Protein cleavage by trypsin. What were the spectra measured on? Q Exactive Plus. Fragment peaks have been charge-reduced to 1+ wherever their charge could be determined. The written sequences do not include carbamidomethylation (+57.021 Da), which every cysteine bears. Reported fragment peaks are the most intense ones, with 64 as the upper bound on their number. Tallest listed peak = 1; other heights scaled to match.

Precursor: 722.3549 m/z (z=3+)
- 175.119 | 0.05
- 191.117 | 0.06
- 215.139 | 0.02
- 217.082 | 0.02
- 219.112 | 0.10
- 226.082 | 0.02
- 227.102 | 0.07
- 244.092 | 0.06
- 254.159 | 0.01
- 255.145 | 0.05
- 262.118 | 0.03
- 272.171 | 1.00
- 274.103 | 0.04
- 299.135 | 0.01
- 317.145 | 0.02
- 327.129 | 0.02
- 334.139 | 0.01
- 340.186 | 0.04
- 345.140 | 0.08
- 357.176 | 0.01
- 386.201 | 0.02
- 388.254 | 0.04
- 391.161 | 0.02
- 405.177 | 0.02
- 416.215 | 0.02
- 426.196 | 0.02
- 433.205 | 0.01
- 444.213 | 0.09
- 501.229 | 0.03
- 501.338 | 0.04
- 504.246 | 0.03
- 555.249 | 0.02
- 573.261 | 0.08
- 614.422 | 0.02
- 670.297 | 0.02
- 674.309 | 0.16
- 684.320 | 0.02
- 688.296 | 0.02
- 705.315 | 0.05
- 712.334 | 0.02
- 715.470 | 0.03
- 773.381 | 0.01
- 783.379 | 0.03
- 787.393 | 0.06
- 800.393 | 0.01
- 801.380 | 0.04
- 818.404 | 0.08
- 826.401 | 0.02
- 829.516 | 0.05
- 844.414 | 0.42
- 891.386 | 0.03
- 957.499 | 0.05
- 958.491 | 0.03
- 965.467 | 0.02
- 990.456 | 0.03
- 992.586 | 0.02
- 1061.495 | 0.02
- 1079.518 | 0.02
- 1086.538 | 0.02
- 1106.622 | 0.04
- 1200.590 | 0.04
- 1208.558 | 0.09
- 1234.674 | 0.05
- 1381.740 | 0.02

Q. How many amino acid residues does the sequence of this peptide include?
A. 20 residues.

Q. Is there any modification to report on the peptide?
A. Nope.

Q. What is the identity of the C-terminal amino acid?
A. Arginine, R.

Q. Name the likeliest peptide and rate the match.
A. FAVDASNLFNEIGLTEGDPR
Certainty: 99%
Alternatives: none found

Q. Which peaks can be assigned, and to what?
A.
175.119,y1
191.117,a2
215.139,int(LT)
219.112,b2
226.082,int(NE-H2O)
244.092,int(NE)
254.159,y2-H2O
255.145,y2-NH3
262.118,int(FN)
272.171,y2
274.103,int(DAS)
357.176,int(NEI)
386.201,int(ASNL)
391.161,int(FNE)
433.205,b4
504.246,b5
555.249,y5-H2O
573.261,y5
674.309,y6
688.296,b7-NH3
705.315,b7
787.393,y7
800.393,b8-H2O
801.380,b8-NH3
818.404,b8
826.401,y8-H2O
844.414,y8
957.499,y9
965.467,b9
1061.495,b10-H2O
1079.518,b10
1086.538,y10
1200.590,y11
1208.558,b11

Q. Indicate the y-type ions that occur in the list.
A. y1, y2, y5, y6, y7, y8, y9, y10 and y11.